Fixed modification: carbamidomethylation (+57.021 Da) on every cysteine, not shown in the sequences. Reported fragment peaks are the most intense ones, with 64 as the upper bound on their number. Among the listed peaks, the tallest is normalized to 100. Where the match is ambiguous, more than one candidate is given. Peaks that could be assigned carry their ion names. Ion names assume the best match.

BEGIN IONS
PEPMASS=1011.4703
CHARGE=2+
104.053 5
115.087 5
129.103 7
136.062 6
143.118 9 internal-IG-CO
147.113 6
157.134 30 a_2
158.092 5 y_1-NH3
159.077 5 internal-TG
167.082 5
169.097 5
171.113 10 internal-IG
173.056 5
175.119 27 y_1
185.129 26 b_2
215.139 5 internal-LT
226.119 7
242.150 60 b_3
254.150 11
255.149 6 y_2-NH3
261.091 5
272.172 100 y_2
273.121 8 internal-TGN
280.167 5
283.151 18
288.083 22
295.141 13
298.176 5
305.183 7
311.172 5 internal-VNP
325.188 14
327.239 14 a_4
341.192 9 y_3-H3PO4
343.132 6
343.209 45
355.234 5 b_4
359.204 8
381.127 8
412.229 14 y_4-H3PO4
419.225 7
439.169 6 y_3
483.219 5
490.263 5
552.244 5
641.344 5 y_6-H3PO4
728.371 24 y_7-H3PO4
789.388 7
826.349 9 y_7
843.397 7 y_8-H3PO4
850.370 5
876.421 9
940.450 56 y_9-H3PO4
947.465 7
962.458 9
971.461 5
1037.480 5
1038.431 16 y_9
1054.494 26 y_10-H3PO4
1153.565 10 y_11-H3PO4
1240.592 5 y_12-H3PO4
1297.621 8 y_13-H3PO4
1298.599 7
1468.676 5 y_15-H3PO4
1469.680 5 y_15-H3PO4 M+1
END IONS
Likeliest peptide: AIGLTGNGSVNPDSTQAS[+79.9663]PR
Confidence in the match: 98%
Alternative assignments: none close
Modifications: phosphorylation on S18
Elemental formula: C79H133N26O34P
Calculated mass: 2020.9215 Da
Backbone bonds with an ion: 8 of 19
Precursor neutral mass: 2020.926 Da
Stretches of unproven order: A1-I2, T5-N11, P12-D13, S14-A17

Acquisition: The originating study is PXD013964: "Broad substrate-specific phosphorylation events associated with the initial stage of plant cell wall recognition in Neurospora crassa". This sample is of Neurospora crassa origin. Sample conditions: strain: FGSC 2489; genotype: wild type; medium: Vogel's salts, pre-grown on 2% sucrose; treatment: D-glucose; dose: 2 mM; time: 2 minute; extract: IMAC phosphopeptide enrichment. The data come from Q Exactive.